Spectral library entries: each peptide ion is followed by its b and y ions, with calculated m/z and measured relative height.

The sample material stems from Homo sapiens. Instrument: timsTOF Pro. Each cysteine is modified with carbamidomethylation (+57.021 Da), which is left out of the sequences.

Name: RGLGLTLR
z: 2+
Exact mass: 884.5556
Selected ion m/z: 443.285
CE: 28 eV
  288.203   263 (y2)
  327.214   80 (b3)
  384.235   745 (b4)
  389.251   108 (y3)
  497.319   288 (b5)
  502.335   307 (y4)
  559.356   468 (y5)
  598.367   1000 (b6)
  672.440   197 (y6)
  711.451   247 (b7)
  729.462   219 (y7)
$$$$

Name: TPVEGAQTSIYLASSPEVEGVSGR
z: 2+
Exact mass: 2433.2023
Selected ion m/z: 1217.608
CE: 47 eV
  298.176   543 (b3)
  319.172   729 (y3)
  418.241   827 (y4)
  427.219   778 (b4)
  475.262   1000 (y5)
  555.277   889 (b6)
  604.305   914 (y6)
  683.336   802 (b7)
  703.373   136 (y7)
  784.384   161 (b8)
  871.416   309 (b9)
  929.469   457 (y9)
  984.500   766 (b10)
  1016.501   568 (y10)
  1103.533   444 (y11)
  1147.563   593 (b11)
  1174.570   271 (y12)
  1260.647   321 (b12)
  1287.654   519 (y13)
  1450.717   444 (y14)
$$$$

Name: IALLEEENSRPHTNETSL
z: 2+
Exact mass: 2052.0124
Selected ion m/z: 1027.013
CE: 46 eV
  298.213   709 (b3)
  411.297   200 (b4)
  540.339   1000 (b5)
  563.267   236 (y5)
  664.315   873 (y6)
  669.382   382 (b6)
  801.374   945 (y7)
  898.427   709 (y8)
  1054.528   691 (y9)
  1155.600   764 (b10)
  1384.645   436 (y12)
$$$$

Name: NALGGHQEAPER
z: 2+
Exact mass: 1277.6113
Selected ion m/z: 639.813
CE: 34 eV
  472.251   169 (y4)
  601.294   468 (y5)
  678.332   896 (b7)
  729.353   559 (y6)
  807.374   1000 (b8)
  866.411   520 (y7)
  923.433   130 (y8)
  980.454   740 (y9)
$$$$

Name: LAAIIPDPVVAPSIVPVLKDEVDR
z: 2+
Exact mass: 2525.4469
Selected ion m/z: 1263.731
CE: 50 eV
  369.250   1000 (b4)
  482.334   772 (b5)
  694.413   228 (b7)
  890.535   544 (b9)
  989.603   667 (b10)
  1070.584   211 (y9)
  1169.652   386 (y10)
  1466.821   614 (y13)
  1537.858   386 (y14)
$$$$

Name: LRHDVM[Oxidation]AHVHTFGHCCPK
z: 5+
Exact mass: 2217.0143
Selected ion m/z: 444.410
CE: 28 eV
  244.166   452 (y2)
  261.643   498 (b4++)
  270.192   231 (b2)
  379.657   181 (y6++)
  384.695   321 (b6++)
  404.196   303 (y3)
  407.251   326 (b3)
  503.715   271 (y8++)
  522.278   1000 (b4)
  538.277   303 (b9++)
  564.227   380 (y4)
  572.245   285 (y9++)
  621.347   235 (b5)
  621.779   321 (y10++)
  690.308   290 (y11++)
  701.286   371 (y5)
  758.307   448 (y6)
  759.375   199 (b13++)
  768.382   262 (b6)
  839.419   186 (b7)
  906.392   127 (y15++)
  976.478   45 (b8)
  1006.423   167 (y8)
  1075.547   136 (b9)
$$$$

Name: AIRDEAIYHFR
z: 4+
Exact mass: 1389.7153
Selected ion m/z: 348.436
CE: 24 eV
  230.127   385 (y3++)
  311.658   1000 (y4++)
  322.187   354 (y2)
  385.214   273 (b7++)
  459.246   870 (y3)
  585.299   280 (b5)
  622.310   833 (y4)
  806.431   155 (y6)
$$$$

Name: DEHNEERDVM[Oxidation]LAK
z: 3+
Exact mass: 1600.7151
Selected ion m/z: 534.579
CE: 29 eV
  382.136   667 (b3)
  424.737   819 (y7++)
  455.686   590 (b7++)
  489.258   791 (y8++)
  496.179   467 (b4)
  513.200   619 (b8++)
  562.734   810 (b9++)
  577.338   495 (y5)
  610.801   600 (y10++)
  625.221   95 (b5)
  636.251   1000 (b10++)
  679.330   419 (y11++)
  692.794   895 (b11++)
  910.365   248 (b7)
  1025.392   248 (b8)
  1220.594   371 (y10)
$$$$

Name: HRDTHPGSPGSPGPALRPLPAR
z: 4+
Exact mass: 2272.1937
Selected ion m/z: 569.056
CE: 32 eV
  294.167   365 (b2)
  324.154   1000 (b5++)
  401.191   472 (b7++)
  409.194   112 (b3)
  444.707   548 (b8++)
  456.293   391 (y4)
  493.234   234 (b9++)
  495.814   599 (y9++)
  510.242   228 (b4)
  521.744   376 (b10++)
  524.325   360 (y10++)
  553.346   213 (y5)
  565.260   315 (b11++)
  572.851   726 (y11++)
  616.367   508 (y12++)
  642.297   487 (b13++)
  644.878   584 (y13++)
  647.301   690 (b5)
  693.404   924 (y14++)
  709.447   259 (y6)
  736.920   416 (y15++)
  765.431   421 (y16++)
  801.375   208 (b7)
  813.957   239 (y17++)
  882.487   107 (y18++)
  909.461   335 (b18++)
  990.524   274 (y20++)
  990.621   117 (y9)
$$$$

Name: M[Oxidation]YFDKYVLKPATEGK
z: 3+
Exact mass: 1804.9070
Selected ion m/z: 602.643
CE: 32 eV
  204.134   189 (y2)
  301.661   393 (y6++)
  311.106   261 (b2)
  333.177   207 (y3)
  365.708   396 (y7++)
  432.683   218 (b6++)
  434.225   482 (y4)
  458.174   254 (b3)
  471.785   164 (y9++)
  482.218   225 (b7++)
  505.262   175 (y5)
  538.760   225 (b8++)
  553.316   96 (y10++)
  573.201   207 (b4)
  602.314   1000 (y6)
  602.807   389 (b9++)
  617.364   179 (y11++)
  674.877   243 (y12++)
  701.296   82 (b5)
  730.409   343 (y7)
  737.376   143 (b12++)
  748.411   407 (y13++)
  829.943   218 (y14++)
  830.408   211 (b14++)
  843.493   93 (y8)
  864.360   268 (b6)
  942.562   93 (y9)
  963.428   71 (b7)
  1076.512   82 (b8)
  1105.625   86 (y10)
$$$$

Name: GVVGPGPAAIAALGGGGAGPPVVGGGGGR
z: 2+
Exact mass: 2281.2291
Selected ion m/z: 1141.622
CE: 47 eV
  346.183   1000 (y4)
  403.205   459 (y5)
  410.240   541 (b5)
  460.226   704 (y6)
  467.261   959 (b6)
  559.295   816 (y7)
  564.314   612 (b7)
  635.351   592 (b8)
  658.363   643 (y8)
  706.388   265 (b9)
  755.416   316 (y9)
  819.472   755 (b10)
  852.469   347 (y10)
  890.509   602 (b11)
  909.490   827 (y11)
  961.547   847 (b12)
  980.527   255 (y12)
  1037.549   388 (y13)
  1074.631   929 (b13)
  1094.570   582 (y14)
  1131.652   122 (b14)
  1151.592   265 (y15)
  1208.613   551 (y16)
  1302.716   337 (b17)
  1321.697   316 (y17)
  1373.754   347 (b18)
  1392.734   531 (y18)
  1463.771   265 (y19)
  1576.855   265 (y20)
$$$$